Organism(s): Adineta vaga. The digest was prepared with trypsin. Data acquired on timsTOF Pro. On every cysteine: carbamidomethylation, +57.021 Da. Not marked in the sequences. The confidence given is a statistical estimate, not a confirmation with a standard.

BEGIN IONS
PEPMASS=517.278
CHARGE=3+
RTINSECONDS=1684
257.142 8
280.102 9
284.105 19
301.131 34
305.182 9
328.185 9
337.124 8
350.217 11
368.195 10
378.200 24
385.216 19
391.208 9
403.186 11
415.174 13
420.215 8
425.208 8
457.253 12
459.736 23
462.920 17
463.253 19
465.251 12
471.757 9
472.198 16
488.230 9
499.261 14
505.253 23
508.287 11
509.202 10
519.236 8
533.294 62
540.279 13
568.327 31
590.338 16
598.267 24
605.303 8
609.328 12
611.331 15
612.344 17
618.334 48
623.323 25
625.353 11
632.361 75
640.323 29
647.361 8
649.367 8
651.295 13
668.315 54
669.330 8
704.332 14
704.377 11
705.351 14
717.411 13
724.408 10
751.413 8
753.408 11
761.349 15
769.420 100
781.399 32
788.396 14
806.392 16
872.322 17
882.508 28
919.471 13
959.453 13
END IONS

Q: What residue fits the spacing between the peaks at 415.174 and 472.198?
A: Between the peaks lies a gap of 57.024, matching glycine (G), for which the residue mass is 57.021.

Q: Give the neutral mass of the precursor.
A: The calculation (m/z − 1.00728) × 3 returns 1548.812 Da.

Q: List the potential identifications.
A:
- YHNGPVIHVLDASK 0.99

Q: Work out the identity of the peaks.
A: b2 (301.131), y3 (305.182), int. VLD (328.185), int. VIH (350.217), int. NGPV (368.195), y7 2+ (385.216), b7 2+ (391.208), y4-NH3 (403.186), b3 (415.174), y4 (420.215), b8 2+ (459.736), y13 3+ (462.920), y13 3+ 13C (463.253), int. HVLD (465.251), b4 (472.198), y5 (533.294), y11 2+ (568.327), b11 2+ (623.323), y12 2+ (625.353), y6 (632.361), a6 (640.323), b6-NH3 (651.295), b6 (668.315), y7-H2O (751.413), a7 (753.408), y7 (769.420), b7 (781.399), y8 (882.508)